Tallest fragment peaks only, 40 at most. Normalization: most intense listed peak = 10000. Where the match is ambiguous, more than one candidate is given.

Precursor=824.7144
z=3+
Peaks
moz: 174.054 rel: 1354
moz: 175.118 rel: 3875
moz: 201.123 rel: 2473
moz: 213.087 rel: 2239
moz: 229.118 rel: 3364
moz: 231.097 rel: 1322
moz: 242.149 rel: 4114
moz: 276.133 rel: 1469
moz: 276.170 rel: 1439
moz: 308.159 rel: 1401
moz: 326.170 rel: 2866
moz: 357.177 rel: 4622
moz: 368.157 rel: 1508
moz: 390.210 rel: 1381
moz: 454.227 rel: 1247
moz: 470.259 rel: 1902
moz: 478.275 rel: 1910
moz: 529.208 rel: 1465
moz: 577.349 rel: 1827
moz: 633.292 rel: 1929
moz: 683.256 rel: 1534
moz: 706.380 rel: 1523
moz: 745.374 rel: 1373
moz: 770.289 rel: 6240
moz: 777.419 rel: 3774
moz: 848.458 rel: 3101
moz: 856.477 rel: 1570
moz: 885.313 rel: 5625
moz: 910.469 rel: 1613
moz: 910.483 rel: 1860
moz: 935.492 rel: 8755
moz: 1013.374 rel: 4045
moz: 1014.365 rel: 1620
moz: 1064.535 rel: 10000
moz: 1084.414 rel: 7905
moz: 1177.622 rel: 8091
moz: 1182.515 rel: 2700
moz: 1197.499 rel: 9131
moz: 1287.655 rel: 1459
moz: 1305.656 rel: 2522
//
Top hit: VEQLFQVM[Oxidation]NGILAQDSAC[Cysteinyl]SQR [0.85] or other [0.15]
PTMs: oxidation on M8 and cysteinylation on C18
Molecular formula: C101H166N30O36S3
Theoretical neutral mass: 2471.1243 Da
Bonds covered: 12 of 20
From protein: DNA-dependent protein kinase catalytic subunit (PRKDC, P78527)
Order not fixed by the main ion series: V1-E2, F5-Q6, V7-I11, A17-C18, S19-Q20
Assigned peaks: 175.118 y1, 390.210 y3, 683.256 y5, 770.289 y6, 885.313 y7, 1013.374 y8, 1084.414 y9, 1197.499 y10, 229.118 b2, 357.177 b3, 470.259 b4, 745.374 b6, 201.123 a2, 242.149 int(QL), 276.133 int(FQ)

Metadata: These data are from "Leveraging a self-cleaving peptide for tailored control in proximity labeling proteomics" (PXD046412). Organism(s): Homo sapiens. The digest was prepared with trypsin. Run on Q Exactive HF. The peak lists were processed by MaxQuant, which moves fragments of known charge to their 1+ m/z.